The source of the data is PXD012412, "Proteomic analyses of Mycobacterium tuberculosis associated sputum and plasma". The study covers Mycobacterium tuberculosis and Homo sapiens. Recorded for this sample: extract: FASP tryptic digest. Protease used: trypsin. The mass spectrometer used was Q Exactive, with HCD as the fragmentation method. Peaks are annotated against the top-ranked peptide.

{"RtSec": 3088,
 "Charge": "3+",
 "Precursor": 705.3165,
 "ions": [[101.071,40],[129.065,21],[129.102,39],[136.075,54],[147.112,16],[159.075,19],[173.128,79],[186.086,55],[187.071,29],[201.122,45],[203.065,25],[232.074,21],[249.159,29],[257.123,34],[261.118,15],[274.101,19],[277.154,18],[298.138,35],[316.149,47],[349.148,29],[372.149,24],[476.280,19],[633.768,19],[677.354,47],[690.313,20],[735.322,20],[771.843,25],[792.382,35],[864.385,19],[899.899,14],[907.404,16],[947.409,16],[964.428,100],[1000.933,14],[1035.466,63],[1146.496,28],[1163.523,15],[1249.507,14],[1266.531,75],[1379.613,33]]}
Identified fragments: 964.43 -> y(9) | 173.13 -> a(2) | 1266.53 -> y(12) | 1035.47 -> y(10) | 186.09 -> internal GQ | 136.08 -> imm Y | 677.35 -> y(6) | 316.15 -> b(3) | 201.12 -> b(2) | 101.07 -> imm Q | 129.10 -> y(1)-18 | 298.14 -> b(3)-18 | 792.38 -> y(7) | 257.12 -> internal AGQ | 1379.61 -> y(13) | 349.15 -> internal GQY | 249.16 -> internal YL-28 | 187.07 -> internal DA | 1146.50 -> y(11)-17 | 203.07 -> internal SD | 771.84 -> y(14)(2+) | 372.15 -> internal DAGQ | 129.07 -> internal AG | 232.07 -> internal CQ | 690.31 -> y(13)(2+) | 735.32 -> b(7) | 476.28 -> y(4) | 274.10 -> internal SDA | 633.77 -> y(12)(2+) | 159.08 -> internal DA-28 | 864.39 -> y(16)(2+) | 277.15 -> internal YL | 947.41 -> y(9)-17 | 907.40 -> y(8) | 147.11 -> y(1) | 1163.52 -> y(11) | 1249.51 -> y(12)-17 | 899.90 -> y(17)(2+) | 1000.93 -> y(19)(2+)
Top hit: LSDAGQYLCQAGDDSNSNKK
Posterior probability: 99%
Chemical formula: C85H136N26O35S | Calculated mass: 2112.9382 Da | Error: -5.0 ppm | Intensity explained: 99% | Backbone bonds with an ion: 15 of 19 | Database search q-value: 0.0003 | Organism: Homo sapiens | Stretches of unproven order: G5-Q6, S15-N16, S17-K19